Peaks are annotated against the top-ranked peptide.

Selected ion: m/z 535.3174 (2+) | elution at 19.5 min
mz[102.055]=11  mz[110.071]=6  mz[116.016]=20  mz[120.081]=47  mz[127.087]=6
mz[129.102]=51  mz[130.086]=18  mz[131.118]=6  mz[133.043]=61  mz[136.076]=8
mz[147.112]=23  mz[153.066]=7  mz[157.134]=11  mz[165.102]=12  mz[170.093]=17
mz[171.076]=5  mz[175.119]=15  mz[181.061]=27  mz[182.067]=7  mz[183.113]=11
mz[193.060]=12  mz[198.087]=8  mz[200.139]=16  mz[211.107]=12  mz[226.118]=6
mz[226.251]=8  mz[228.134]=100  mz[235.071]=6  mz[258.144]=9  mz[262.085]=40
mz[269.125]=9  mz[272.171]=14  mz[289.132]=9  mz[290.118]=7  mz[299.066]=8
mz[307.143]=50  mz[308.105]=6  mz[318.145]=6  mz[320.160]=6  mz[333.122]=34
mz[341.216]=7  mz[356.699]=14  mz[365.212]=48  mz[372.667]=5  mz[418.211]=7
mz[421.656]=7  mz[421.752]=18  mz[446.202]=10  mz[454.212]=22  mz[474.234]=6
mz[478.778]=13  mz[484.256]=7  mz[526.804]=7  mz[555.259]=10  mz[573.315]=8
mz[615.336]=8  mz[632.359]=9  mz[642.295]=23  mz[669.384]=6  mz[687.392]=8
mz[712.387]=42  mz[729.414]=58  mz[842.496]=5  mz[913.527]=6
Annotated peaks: [(175.119, "y1"), (272.171, "y2"), (632.359, "y5"), (729.414, "y6"), (365.212, "y6²⁺"), (842.496, "y7"), (421.752, "y7²⁺"), (478.778, "y8²⁺"), (228.134, "b2"), (341.216, "b3"), (615.336, "y5-NH3"), (712.387, "y6-NH3"), (356.699, "y6-NH3²⁺"), (211.107, "b2-NH3"), (200.139, "a2"), (526.804, "precursor-NH3²⁺"), (120.081, "immonium F")]
Sequences that fit:
#1 LNLPFGRPR (near certain, 99%)
Monoisotopic mass: 1068.6192 Da
Precursor error: +0.9 ppm
Cleavages seen: 6 of 8
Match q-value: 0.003

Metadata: Digested with trypsin. The experiment used Orbitrap Exploris 480 as its mass spectrometer.